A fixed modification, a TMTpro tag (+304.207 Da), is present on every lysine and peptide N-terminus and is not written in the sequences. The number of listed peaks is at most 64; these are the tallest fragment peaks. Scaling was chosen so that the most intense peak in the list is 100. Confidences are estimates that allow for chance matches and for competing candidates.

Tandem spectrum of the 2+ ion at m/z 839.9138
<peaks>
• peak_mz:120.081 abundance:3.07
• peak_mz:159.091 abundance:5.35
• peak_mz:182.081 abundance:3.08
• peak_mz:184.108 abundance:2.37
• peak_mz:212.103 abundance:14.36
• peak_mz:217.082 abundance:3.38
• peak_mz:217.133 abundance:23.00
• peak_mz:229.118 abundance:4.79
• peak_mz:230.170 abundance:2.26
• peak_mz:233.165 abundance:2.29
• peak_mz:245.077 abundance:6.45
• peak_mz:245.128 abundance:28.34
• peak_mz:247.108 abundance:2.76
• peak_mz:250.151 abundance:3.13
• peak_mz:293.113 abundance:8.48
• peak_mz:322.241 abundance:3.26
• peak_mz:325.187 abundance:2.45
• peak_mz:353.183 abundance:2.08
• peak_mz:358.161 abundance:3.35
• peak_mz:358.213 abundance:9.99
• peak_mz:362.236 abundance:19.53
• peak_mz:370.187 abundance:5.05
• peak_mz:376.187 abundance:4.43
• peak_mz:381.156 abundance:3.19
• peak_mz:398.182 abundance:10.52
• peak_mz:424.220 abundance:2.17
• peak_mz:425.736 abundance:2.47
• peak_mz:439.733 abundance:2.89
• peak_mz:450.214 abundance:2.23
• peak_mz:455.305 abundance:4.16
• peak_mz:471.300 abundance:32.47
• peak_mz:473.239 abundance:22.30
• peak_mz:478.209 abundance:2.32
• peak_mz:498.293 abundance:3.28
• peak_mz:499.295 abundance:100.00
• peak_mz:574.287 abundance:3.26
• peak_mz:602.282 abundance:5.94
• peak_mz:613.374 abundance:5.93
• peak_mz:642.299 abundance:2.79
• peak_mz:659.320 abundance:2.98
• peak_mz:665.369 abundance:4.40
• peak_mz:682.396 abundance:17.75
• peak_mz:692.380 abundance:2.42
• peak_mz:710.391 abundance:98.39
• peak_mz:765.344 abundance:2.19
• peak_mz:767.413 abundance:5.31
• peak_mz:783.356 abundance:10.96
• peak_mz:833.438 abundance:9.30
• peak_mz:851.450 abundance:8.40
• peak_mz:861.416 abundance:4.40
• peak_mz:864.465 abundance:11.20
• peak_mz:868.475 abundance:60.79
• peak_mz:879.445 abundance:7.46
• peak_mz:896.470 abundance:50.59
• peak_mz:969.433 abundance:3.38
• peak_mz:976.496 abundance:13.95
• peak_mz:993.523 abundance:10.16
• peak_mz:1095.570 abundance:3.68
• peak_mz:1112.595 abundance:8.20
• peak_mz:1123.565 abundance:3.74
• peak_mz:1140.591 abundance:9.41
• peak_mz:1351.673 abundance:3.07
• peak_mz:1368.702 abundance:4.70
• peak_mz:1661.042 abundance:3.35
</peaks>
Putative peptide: GHPNWPFLDEY (0.99)
PTMs: only the fixed ones; Formula: C74[13C]7H108N16[15N]2O21; Calculated monoisotopic mass: 1677.8112 Da; Matched intensity: 86%; Backbone bonds with an ion: 8 of 10; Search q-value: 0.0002; Protein match: Aldo-keto reductase family 1 member C21 (Akr1c21, Q91WR5); Residues: 313-323; Species: Mus musculus; Residues whose order the peaks leave open: P3-N4, L8-D9
Identified fragments: y1 +Y 182.081, y6 783.356, y7 +W 969.433, b1 +G 362.236, b2 +H 499.295, b4 +PN 710.391, b5 +W 896.470, b6 +P 993.523, b7 +F 1140.591, b9 +LD 1368.702, y2-H2O 293.113, y6-H2O 765.344, b4-H2O 692.380, b5-NH3 879.445, b5-H2O^2 439.733, b6-NH3 976.496, b7-NH3 1123.565, b9-NH3 1351.673, a2 471.300, a4 682.396, a5 868.475, a7 1112.595, internal-PN-CO 184.108, internal-PN 212.103, internal-DE-CO 217.082, internal-PF-CO 217.133, internal-LD 229.118, internal-DE 245.077, internal-PF 245.128, internal-LDE 358.161, internal-PFL 358.213, internal-FLD 376.187, internal-PNW 398.182, internal-PFLD 473.239, internal-PFLDE 602.282, internal-PNWPF 642.299, imm(F) 120.081, imm(W) 159.091

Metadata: The analysed material came from Mus musculus. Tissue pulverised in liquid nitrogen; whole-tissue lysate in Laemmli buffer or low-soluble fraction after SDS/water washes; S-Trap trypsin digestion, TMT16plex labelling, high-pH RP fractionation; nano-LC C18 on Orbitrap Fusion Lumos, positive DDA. Recorded for this sample: strain: C57BL/6J; genotype: wild type; mixed in run: ages 6, 15, 24 and 30 months. Protein digestion was performed with trypsin. Tandem mass spectra were obtained on Orbitrap Fusion Lumos.